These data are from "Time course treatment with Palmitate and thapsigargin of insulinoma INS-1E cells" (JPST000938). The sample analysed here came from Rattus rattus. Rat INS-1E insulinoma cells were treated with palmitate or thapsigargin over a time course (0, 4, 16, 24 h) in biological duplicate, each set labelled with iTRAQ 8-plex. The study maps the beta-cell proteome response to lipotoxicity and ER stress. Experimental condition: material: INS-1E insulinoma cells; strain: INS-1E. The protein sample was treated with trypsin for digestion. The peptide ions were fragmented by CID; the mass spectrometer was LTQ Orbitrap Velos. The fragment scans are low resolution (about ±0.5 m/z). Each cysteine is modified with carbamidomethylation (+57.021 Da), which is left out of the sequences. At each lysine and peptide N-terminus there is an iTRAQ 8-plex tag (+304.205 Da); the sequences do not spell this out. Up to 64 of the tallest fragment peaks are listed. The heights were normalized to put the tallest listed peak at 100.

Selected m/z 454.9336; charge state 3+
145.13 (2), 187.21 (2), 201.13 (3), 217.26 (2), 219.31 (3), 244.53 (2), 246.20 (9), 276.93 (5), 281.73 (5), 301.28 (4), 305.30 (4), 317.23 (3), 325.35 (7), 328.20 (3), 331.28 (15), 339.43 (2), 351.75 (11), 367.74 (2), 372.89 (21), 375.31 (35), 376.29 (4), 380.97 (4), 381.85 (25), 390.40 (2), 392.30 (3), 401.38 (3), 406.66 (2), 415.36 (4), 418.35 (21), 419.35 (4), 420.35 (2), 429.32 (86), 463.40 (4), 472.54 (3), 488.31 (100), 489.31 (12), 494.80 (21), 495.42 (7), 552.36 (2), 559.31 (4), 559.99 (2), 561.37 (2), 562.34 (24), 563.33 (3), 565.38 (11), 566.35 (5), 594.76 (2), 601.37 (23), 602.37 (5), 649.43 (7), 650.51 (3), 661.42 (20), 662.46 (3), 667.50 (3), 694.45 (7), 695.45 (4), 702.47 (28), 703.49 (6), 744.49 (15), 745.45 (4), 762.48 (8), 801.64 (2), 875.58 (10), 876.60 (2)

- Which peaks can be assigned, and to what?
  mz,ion
246.20,y2 +AR
375.31,y3 +E
488.31,y4 +L
601.37,y5 +L
301.28,y5^2+
702.47,y6 +T
351.75,y6^2+
801.64,y7 +V
401.38,y7^2+
562.34,b2 +EQ
661.42,b3 +V
331.28,b3^2+
762.48,b4 +T
381.85,b4^2+
875.58,b5 +L
494.80,b6^2+ +L
559.31,b7^2+ +E
744.49,b4-H2O
372.89,b4-H2O^2+
429.32,b5-H2O^2+
376.29,y3 M+1
489.31,y4 M+1
563.33,b2 M+1
602.37,y5 M+1
662.46,b3 M+1
703.49,y6 M+1
876.60,b5 M+1

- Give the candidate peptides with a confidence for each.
  EQVTLLEAR 99%

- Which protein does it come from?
  Coiled-coil and C2 domain-containing protein 1B (Cc2d1b, Q5FVK6, Rattus norvegicus), residues 527 to 535.